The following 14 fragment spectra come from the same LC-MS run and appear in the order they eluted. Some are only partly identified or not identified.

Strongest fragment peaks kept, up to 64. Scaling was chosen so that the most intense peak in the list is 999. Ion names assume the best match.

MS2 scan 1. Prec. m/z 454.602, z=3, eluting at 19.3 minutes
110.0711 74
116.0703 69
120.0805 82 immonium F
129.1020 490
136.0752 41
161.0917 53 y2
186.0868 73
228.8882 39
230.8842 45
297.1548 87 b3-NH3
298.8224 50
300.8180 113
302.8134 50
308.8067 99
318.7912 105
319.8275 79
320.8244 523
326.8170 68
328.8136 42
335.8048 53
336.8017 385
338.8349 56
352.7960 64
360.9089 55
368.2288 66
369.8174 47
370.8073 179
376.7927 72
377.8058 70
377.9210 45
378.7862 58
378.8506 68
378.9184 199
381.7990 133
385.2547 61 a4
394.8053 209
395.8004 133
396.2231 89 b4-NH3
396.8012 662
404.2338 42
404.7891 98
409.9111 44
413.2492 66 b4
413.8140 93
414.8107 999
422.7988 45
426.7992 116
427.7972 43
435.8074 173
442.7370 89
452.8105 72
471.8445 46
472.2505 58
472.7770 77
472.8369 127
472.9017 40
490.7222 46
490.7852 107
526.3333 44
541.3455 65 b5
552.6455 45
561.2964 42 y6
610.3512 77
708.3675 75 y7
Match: KANVKIFKSQGAA (probable, 90%)
Modifications: none
Monoisotopic mass: 1360.7827 Da
Residues whose order the peaks leave open: K1-V4, K8-G11

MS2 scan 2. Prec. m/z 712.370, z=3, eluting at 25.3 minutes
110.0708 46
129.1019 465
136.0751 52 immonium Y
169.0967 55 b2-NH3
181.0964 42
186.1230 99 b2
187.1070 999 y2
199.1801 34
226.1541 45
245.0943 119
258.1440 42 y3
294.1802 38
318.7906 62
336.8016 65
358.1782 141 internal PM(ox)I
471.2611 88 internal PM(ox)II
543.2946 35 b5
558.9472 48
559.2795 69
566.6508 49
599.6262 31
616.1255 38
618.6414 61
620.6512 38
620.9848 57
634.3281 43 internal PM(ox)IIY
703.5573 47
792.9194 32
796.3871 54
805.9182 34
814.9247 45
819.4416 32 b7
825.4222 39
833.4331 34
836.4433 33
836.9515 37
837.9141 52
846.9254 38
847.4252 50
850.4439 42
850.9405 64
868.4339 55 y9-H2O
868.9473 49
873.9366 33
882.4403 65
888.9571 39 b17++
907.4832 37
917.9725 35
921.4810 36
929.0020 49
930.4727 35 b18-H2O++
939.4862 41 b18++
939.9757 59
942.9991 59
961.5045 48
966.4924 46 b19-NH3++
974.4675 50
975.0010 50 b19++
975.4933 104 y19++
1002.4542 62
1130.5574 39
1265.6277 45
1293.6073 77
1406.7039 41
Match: GKPM(ox)IIYKGGTSREGGQTAPA (probable, 90%)
Modifications: oxidation on M4
Monoisotopic mass: 2134.0841 Da
Residues whose order the peaks leave open: G1-K2, P3-I5, I6-Y7, K8-Q17, P20-A21

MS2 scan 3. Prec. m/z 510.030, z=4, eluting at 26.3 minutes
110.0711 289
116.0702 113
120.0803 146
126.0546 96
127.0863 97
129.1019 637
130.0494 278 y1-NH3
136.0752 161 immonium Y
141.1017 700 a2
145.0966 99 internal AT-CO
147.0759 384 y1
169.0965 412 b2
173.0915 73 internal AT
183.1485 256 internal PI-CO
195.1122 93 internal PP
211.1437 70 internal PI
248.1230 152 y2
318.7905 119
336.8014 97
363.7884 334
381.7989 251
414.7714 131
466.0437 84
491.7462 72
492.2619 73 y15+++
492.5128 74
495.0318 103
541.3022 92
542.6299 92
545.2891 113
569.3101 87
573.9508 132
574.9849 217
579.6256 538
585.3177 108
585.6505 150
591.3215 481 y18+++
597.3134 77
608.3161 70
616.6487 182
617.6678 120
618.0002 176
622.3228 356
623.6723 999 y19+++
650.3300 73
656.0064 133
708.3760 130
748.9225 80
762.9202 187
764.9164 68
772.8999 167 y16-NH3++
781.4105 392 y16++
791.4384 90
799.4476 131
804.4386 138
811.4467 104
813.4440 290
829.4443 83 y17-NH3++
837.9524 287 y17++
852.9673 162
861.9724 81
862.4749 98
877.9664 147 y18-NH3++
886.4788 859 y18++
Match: APPPISGGGYRARPAKAAATQ (probable, 90%)
Modifications: none
Monoisotopic mass: 2036.0916 Da
Residues whose order the peaks leave open: A1-P2, G7-A19

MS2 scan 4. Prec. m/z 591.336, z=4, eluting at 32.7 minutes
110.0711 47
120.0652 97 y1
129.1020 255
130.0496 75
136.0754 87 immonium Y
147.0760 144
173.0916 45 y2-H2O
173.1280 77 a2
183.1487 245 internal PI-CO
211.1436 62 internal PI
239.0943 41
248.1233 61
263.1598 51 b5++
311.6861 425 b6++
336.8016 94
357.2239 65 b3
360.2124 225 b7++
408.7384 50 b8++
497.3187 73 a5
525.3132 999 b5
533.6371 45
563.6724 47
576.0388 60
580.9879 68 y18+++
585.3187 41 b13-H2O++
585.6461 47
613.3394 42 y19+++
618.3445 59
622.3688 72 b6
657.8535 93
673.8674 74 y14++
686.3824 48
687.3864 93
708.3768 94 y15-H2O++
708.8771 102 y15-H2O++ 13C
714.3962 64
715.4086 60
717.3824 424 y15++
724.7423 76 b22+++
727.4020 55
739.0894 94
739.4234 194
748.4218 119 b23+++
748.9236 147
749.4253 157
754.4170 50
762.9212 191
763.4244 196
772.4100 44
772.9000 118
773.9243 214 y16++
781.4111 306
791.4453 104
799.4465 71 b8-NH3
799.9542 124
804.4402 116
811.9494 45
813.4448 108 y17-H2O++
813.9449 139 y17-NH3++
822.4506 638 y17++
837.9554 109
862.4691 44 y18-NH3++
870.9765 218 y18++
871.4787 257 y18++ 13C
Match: SLRPAPPPISGGGYRARPAKAAAT (probable, 90%)
Modifications: none
Monoisotopic mass: 2361.3029 Da
Residues whose order the peaks leave open: S1-R3, P4-A5, G11-A22

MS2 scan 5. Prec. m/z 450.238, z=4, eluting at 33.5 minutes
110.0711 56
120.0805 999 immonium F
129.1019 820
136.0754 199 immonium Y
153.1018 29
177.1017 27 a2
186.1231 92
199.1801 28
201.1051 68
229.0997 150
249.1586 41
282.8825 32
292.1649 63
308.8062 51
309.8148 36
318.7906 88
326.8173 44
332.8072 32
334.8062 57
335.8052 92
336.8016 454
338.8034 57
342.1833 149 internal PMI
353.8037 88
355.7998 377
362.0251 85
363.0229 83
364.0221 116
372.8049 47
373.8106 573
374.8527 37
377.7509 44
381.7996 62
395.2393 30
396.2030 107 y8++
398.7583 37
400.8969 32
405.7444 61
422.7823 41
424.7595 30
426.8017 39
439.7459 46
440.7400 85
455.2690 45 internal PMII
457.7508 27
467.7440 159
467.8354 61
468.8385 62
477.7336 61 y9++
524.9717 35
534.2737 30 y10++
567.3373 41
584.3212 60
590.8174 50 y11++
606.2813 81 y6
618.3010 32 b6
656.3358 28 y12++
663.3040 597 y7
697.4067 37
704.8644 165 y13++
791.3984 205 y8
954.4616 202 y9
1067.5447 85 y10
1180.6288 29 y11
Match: FGGKPMIIYKGGTSREG (secure, 99%)
Modifications: none
Monoisotopic mass: 1796.9243 Da
Residues whose order the peaks leave open: F1-K4, G12-G17

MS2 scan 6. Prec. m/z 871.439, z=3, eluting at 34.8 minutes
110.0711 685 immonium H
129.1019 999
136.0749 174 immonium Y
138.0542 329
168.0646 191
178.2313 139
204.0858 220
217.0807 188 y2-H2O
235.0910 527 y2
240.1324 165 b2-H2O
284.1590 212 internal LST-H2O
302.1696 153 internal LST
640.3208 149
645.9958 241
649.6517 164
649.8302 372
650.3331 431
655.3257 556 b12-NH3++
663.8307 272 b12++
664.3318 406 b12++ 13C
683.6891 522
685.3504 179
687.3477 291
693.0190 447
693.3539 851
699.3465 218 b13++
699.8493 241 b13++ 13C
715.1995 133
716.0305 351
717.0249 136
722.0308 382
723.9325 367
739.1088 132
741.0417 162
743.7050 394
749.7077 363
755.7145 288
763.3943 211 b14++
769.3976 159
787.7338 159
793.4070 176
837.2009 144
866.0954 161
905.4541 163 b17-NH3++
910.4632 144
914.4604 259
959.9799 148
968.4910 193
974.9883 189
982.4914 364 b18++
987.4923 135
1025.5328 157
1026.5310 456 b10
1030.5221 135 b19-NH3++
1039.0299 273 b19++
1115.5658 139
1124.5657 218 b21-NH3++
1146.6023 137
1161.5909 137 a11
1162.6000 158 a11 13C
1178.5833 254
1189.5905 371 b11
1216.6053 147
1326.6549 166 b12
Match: KENGGARLAEYHAKATEHLSTLSE (probable, 90%)
Modifications: none
Monoisotopic mass: 2611.2990 Da
Residues whose order the peaks leave open: K1-E10, A15-H18, S20-L22, S23-E24

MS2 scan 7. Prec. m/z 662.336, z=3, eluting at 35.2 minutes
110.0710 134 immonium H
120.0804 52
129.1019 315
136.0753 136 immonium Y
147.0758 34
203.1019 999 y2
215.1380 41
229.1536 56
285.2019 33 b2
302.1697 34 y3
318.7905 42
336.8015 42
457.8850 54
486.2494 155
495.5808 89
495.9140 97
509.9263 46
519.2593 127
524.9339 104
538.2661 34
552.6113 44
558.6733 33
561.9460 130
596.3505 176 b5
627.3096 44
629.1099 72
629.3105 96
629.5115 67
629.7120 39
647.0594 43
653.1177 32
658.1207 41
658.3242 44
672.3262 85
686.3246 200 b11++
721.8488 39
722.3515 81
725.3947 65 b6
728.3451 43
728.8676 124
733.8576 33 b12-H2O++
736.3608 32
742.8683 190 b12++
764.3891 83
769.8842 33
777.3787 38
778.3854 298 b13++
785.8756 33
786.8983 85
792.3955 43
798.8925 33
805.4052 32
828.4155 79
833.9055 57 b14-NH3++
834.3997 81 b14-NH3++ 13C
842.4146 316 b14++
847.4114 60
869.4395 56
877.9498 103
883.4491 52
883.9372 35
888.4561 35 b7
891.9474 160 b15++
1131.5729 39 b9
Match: RKPVDEYKDCHLAQVPS (secure, 99%)
Modifications: none
Monoisotopic mass: 1983.9836 Da
Residues whose order the peaks leave open: R1-K2, P3-D5, K8-D9, C10-H11, P16-S17

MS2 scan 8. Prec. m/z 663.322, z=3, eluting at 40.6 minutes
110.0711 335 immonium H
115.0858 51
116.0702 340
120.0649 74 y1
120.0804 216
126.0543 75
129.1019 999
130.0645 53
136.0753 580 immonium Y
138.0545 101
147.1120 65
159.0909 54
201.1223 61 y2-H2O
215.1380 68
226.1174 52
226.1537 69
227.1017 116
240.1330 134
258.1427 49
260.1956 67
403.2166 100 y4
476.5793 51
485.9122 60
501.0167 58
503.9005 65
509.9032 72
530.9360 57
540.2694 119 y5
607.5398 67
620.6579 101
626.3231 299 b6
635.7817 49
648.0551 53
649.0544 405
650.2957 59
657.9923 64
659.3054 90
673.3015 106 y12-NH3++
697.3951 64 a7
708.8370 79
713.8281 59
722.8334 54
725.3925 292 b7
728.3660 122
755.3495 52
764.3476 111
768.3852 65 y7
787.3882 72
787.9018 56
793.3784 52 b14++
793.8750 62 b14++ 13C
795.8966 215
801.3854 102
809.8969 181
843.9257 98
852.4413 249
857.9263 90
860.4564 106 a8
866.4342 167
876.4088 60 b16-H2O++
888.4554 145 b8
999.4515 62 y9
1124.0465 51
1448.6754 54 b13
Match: VPRSGEVYTCQVEHPSVT (probable, 90%)
Modifications: none
Monoisotopic mass: 1986.9469 Da
Residues whose order the peaks leave open: V1-E6, C10-Q11, V12-E13, P15-V17

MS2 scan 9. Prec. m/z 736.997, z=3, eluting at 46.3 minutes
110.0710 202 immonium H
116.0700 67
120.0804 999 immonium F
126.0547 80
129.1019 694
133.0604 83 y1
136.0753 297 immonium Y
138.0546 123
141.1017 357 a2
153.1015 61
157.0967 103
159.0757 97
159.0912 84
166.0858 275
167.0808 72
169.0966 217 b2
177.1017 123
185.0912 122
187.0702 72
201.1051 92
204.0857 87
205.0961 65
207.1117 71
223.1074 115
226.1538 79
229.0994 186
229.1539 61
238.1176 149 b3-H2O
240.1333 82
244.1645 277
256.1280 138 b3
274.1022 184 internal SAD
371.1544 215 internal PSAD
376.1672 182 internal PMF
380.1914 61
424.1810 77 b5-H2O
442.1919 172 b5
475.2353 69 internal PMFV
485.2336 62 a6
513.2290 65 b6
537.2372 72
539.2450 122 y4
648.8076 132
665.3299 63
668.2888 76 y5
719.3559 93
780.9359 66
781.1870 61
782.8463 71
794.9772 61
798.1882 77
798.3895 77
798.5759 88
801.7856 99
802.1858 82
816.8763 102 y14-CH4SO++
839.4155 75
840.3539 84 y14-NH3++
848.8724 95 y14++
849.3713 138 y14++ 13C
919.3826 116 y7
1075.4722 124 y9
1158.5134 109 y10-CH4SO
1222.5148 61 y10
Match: APSADAPMFVM(ox)GVNHEKYDN (probable, 95%)
Modifications: oxidation on M11
Monoisotopic mass: 2207.9616 Da
Residues whose order the peaks leave open: A1-P2, A4-D5, P7-V10, G12-V13, N14-H15, K17-D19

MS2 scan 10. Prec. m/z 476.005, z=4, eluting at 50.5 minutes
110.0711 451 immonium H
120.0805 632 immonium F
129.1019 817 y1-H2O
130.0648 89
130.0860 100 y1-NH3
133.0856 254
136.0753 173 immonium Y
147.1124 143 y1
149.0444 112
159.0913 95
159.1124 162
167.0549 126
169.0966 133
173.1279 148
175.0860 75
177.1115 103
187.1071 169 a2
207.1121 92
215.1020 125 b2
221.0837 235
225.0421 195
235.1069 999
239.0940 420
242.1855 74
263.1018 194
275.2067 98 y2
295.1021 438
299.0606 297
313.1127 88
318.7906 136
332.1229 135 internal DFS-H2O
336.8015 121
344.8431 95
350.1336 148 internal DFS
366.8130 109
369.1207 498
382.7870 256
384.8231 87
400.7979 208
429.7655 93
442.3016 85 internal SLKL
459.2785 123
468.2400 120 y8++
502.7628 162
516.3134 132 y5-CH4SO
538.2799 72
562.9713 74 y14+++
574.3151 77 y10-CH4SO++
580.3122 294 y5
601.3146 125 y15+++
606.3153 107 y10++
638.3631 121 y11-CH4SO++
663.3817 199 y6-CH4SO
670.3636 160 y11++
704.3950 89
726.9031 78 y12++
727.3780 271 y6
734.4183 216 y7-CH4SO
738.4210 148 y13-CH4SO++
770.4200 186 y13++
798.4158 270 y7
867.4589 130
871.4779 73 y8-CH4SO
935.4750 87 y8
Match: VDFSLKLYHAFSAM(ox)KK (secure, 99%)
Modifications: oxidation on M14
Monoisotopic mass: 1899.9917 Da
Residues whose order the peaks leave open: L7-Y8, S12-M14

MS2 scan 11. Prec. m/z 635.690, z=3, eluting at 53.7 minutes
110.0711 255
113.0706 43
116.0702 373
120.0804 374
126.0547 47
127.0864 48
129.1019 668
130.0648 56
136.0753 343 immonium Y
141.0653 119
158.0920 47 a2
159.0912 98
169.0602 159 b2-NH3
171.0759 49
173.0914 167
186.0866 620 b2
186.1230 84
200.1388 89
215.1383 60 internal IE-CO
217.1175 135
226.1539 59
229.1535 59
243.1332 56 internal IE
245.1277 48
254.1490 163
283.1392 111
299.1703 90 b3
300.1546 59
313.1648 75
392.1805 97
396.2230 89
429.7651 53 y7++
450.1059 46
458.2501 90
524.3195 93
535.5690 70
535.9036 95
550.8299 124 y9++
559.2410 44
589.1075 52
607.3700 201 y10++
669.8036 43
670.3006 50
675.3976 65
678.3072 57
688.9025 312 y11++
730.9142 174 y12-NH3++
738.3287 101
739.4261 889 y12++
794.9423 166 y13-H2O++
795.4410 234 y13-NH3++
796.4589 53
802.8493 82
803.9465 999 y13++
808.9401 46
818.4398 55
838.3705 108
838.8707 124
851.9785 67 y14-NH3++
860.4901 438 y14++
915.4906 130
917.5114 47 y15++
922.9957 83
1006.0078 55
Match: ANIETYLLEKSRAIRQ (secure, 99%)
Modifications: none
Monoisotopic mass: 1904.0480 Da
Residues whose order the peaks leave open: L8-E9, K10-Q16

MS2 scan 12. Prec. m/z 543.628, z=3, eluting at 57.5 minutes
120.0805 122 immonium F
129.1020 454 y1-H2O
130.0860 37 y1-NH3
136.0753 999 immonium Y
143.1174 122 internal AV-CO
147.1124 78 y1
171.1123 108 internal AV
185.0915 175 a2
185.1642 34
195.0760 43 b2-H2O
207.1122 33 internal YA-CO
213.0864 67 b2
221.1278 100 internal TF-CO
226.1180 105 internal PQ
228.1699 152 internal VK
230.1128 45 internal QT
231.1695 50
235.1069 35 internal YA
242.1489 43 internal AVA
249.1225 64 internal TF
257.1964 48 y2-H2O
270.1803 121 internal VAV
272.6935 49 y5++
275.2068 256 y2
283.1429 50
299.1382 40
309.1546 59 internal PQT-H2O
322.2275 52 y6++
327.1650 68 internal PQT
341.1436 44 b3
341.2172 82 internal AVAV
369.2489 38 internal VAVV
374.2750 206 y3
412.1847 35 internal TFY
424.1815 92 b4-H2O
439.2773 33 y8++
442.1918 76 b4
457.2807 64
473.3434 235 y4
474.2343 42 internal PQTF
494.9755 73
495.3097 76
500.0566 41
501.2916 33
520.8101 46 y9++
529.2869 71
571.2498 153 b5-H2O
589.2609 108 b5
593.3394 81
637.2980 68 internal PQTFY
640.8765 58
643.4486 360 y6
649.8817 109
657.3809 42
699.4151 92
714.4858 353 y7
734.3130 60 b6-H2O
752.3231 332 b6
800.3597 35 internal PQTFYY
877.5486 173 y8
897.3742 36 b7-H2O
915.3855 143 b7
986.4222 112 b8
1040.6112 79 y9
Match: DPQTFYYAVAVVKK (secure, 98%)
Modifications: none
Monoisotopic mass: 1627.8610 Da
Residues whose order the peaks leave open: D1-P2

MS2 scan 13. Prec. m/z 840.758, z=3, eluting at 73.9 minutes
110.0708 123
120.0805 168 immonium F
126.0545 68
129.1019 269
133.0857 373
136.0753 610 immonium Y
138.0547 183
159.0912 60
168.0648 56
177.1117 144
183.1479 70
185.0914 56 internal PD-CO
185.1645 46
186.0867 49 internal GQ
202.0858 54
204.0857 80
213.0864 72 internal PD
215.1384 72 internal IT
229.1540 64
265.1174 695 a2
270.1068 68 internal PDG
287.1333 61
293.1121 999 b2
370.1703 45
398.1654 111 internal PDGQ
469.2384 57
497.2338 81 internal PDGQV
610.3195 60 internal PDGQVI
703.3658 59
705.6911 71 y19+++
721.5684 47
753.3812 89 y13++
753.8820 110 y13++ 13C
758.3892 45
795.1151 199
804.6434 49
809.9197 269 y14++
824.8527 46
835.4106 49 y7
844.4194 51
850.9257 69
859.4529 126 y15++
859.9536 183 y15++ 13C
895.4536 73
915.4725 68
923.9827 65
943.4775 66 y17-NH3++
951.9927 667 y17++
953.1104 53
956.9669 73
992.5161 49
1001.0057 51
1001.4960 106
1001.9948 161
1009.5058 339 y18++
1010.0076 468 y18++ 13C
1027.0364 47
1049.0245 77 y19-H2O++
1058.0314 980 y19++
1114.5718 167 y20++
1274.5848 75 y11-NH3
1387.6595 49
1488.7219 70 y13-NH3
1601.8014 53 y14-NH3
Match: YELPDGQVITIGNERFRCPEAL (favoured, 75%) / YELPDGQVITIGNERFRCPEAI (outside chance, 10%)
Leucine and isoleucine cannot be told apart here.

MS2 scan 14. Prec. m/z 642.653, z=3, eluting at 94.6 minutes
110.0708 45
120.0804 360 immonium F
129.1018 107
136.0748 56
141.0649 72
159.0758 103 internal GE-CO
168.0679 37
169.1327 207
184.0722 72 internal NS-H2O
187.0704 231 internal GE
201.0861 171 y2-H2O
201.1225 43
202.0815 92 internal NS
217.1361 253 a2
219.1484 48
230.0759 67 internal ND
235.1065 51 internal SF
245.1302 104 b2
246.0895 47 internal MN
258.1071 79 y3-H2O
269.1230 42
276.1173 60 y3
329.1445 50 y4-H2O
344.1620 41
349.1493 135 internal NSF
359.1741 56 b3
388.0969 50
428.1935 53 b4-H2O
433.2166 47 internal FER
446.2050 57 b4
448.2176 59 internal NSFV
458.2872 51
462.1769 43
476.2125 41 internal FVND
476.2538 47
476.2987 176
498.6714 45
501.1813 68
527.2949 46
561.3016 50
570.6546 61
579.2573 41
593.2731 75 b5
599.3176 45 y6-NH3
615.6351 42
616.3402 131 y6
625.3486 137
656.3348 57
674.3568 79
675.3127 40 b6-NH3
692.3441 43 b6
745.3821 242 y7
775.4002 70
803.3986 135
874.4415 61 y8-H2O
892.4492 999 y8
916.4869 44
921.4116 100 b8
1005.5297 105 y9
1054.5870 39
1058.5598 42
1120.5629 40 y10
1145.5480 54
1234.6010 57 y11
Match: IMNSFVNDIFERIAGEA (secure, 99%)
Modifications: none
Monoisotopic mass: 1924.9353 Da
Residues whose order the peaks leave open: I1-M2, R12-A14, G15-A17

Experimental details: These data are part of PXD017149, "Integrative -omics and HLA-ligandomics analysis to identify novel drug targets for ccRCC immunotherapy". The sample was taken from Homo sapiens. Conditions of this sample: material: tumor tissue; clinical group: clear cell renal cell carcinoma; extract: HLA class II peptides (Tü39 and L243 immunoprecipitation). The peptides went into the measurement without being digested by a protease. Peptides were fragmented with HCD and the spectra were recorded on LTQ Orbitrap.